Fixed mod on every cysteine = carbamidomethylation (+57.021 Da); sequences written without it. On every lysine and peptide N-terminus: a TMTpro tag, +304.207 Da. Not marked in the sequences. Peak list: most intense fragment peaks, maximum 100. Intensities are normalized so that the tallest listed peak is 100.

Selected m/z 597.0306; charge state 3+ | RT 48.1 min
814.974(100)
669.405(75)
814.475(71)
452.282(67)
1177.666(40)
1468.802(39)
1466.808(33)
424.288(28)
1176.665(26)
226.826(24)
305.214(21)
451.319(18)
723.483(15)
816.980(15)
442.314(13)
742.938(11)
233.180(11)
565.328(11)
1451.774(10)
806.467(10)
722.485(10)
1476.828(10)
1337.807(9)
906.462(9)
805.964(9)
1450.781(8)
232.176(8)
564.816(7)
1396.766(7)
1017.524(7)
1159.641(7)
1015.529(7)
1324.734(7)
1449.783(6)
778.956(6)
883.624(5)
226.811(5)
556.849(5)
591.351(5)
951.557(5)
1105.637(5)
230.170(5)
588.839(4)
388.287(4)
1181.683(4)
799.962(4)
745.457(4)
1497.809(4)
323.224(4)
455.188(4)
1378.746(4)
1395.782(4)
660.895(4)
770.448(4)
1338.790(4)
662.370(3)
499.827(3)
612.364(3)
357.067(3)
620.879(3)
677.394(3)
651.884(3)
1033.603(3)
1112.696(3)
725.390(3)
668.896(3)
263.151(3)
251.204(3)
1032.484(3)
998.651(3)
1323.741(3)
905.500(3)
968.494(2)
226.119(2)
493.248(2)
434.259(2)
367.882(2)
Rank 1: FPQNDKK, secure
Modifications: only the fixed ones
Formula: C63[13C]21H136N14[15N]6O21
Intensity explained: 32%
Bonds covered: 6 of 6
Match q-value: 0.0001
Explained peaks:
- intact tag, 305.214
- a1, 424.288
- y2^2, 442.314
- y1, 451.319
- b1, 452.282
- int(PQND), 455.188
- y3^2, 499.827
- y4^2, 556.849
- precursor-NH3^3, 591.351
- y5-NH3^2, 612.364
- y5^2, 620.879
- y6-NH3^2, 660.895
- y6^2, 669.405
- b3, 677.394
- y2, 883.624
- b5, 906.462
- y3, 998.651
- y4, 1112.696
- y6, 1337.807

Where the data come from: Proteolysis: trypsin. Analysis was carried out on Orbitrap Fusion Lumos.